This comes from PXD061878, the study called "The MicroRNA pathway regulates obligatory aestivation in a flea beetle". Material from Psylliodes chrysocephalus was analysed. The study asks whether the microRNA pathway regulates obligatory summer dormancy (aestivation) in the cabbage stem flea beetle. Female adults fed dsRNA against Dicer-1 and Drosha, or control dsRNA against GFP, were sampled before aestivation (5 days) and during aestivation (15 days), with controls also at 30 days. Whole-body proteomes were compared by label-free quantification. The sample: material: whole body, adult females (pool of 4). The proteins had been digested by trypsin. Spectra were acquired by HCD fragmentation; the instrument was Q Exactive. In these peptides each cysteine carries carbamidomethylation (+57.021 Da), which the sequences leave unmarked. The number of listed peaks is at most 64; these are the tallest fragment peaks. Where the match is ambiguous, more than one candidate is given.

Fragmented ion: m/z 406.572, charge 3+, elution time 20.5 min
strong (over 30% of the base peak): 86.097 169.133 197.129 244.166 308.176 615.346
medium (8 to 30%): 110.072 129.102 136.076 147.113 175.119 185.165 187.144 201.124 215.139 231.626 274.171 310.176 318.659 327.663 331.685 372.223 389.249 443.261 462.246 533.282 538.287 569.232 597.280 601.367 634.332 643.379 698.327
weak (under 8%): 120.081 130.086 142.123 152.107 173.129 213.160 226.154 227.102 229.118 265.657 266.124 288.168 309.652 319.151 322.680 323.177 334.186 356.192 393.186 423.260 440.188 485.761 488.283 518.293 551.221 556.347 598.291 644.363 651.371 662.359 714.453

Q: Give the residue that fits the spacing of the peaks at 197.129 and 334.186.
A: Gap of 137.057 observed, consistent with residue mass 137.059 for histidine (H).

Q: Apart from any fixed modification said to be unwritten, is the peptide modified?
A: No modification to report.

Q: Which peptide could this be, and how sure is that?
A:
1. PVHQISIAGAPK (99%)

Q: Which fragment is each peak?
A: imm L/I 86.097, imm H 110.072, y(1)-H2O 129.102, y(1)-NH3 130.086, y(1) 147.113, a(2) 169.133, int(IS-CO) 173.129, b(2) 197.129, int(IS) 201.124, y(2)-H2O 226.154, b(4)(2+) 231.626, y(2) 244.166, int(HQ) 266.124, b(5)(2+) 288.168, b(6)-H2O(2+) 322.680, b(6)(2+) 331.685, b(3) 334.186, y(4) 372.223, y(5) 443.261, b(4) 462.246, y(6) 556.347, y(7) 643.379, b(6) 662.359

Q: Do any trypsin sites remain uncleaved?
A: Zero missed sites.